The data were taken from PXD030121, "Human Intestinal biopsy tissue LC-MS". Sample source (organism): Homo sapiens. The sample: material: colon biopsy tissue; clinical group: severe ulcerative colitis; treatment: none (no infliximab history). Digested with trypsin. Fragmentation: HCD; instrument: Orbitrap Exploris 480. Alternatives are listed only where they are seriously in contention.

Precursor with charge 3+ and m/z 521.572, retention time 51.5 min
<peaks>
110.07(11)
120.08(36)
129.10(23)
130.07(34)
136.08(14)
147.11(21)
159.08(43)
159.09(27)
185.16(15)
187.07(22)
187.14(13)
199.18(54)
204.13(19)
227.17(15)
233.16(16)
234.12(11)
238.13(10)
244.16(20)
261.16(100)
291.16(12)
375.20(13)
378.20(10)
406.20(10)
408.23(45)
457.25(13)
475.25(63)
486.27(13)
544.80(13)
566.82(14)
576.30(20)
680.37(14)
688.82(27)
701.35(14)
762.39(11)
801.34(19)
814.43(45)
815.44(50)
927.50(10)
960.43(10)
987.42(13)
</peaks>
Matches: no reliable match
Measured neutral mass: 1561.694 Da